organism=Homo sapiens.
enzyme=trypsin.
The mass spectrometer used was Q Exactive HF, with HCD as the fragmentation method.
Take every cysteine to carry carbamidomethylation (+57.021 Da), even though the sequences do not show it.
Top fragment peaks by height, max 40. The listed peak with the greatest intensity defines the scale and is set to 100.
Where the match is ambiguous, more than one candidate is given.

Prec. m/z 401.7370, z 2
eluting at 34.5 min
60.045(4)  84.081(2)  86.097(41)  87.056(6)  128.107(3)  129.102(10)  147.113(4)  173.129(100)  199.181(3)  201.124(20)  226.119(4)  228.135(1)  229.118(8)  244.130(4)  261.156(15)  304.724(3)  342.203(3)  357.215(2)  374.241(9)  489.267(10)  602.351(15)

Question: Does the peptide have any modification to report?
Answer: Negative.

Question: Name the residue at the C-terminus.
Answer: Lysine (K)

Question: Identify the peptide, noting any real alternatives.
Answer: SLIDLNK, 0.98

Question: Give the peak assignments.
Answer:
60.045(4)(a1)  84.081(2)(K-NH3 immonium)  86.097(41)(L/I immonium)  87.056(6)(N immonium)  128.107(3)(unknown)  129.102(10)(y1-H2O)  147.113(4)(y1)  173.129(100)(a2)  199.181(3)(unknown)  201.124(20)(b2)  226.119(4)(unknown)  228.135(1)(internal LN)  229.118(8)(internal ID)  244.130(4)(y2-NH3)  261.156(15)(y2)  304.724(3)(unknown)  342.203(3)(internal LID)  357.215(2)(y3-NH3)  374.241(9)(y3)  489.267(10)(y4)  602.351(15)(y5)

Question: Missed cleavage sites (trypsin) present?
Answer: Missed cleavages: none.

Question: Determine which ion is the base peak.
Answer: It is a2 at m/z 173.129: the first 2 residues (SL), charge 1+, minus CO.

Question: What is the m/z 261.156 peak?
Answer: m/z 261.156 is due to y2, that is, the last 2 residues (NK), charge 1+.

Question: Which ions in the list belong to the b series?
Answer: b2.